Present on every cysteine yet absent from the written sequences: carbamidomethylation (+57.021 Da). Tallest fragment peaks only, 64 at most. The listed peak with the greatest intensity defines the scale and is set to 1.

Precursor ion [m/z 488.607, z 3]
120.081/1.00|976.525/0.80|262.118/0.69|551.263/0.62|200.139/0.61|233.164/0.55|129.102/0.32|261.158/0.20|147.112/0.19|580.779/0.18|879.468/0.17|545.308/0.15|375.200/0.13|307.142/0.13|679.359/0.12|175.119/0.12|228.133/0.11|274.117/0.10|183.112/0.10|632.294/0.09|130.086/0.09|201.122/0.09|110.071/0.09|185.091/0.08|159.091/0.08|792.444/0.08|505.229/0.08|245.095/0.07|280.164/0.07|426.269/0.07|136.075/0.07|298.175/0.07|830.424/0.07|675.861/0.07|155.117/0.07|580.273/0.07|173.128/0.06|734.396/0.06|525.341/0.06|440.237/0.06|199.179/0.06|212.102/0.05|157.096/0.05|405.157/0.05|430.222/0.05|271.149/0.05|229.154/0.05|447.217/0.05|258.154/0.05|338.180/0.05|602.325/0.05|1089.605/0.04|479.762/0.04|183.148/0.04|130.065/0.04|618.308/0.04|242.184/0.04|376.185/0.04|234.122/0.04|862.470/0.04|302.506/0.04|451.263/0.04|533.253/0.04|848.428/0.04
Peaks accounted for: 147.11 (y1); 307.14 (y2); 551.26 (y4); 679.36 (y5); 792.44 (y6); 879.47 (y7); 440.24 (y7(2+)); 976.53 (y8); 1089.61 (y9); 545.31 (y9(2+)); 602.33 (y10(2+)); 675.86 (y11(2+)); 261.16 (b2); 375.20 (b3); 129.10 (y1-H2O); 130.09 (y1-NH3); 533.25 (y4-H2O); 479.76 (y8-H2O(2+)); 233.16 (a2); 157.10 (internal-PS-CO); 173.13 (internal-SL-CO); 183.11 (internal-SL-H2O); 185.09 (internal-PS); 200.14 (internal-NL-CO); 201.12 (internal-SL); 228.13 (internal-NL); 234.12 (internal-FN-CO); 242.18 (internal-LK); 262.12 (internal-FN); 280.16 (internal-LPS-H2O); 298.18 (internal-LPS); 405.16 (internal-PFC); 426.27 (internal-PSLK); 120.08 (imm F)
Likeliest peptide: IFNLPSLKPFCK
P(correct): 99%
Runners-up: none found
Modified residues: only the fixed ones; Formula: C70H110N16O16S; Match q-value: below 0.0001; Neutral mass: 1462.799 Da

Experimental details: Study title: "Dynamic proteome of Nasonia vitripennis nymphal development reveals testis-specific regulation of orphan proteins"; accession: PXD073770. Derived from Nasonia vitripennis. Proteomic profiling of heads, legs and testes of Nasonia vitripennis males across four successive pupal stages (white, red-eyed white, bicolor, black nymph), with a focus on testis differentiation. Each tissue and stage was sampled as three independent pools of 64 wasps. The protein sample was treated with trypsin for digestion. For these measurements the instrument was Q Exactive HF.